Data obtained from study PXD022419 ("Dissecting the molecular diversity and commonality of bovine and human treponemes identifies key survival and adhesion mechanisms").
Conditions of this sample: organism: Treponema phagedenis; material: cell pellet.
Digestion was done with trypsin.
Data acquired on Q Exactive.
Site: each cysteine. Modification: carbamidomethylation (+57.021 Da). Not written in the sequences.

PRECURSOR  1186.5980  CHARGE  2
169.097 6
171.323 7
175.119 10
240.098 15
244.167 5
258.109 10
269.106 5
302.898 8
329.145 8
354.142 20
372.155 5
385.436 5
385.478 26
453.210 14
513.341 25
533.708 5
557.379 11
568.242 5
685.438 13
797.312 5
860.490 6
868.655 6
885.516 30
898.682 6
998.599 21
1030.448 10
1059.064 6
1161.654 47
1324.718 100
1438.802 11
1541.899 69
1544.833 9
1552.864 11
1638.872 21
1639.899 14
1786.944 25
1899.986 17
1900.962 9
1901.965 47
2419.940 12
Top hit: EQNVDFSN(+0.98)IYYIAEQGVLIR 0.60; else something else 0.40
Fragment annotation:
175.119 → y1
557.379 → y5
685.438 → y6
885.516 → y8
998.599 → y9
1161.654 → y10
1324.718 → y11
1552.864 → y13
1639.899 → y14
1786.944 → y15
1901.965 → y16
258.109 → b2
372.155 → b3
240.098 → b2-H2O
354.142 → b3-H2O
453.210 → b4-H2O
568.242 → b5-H2O
1030.448 → b9-H2O
329.145 → internal NVD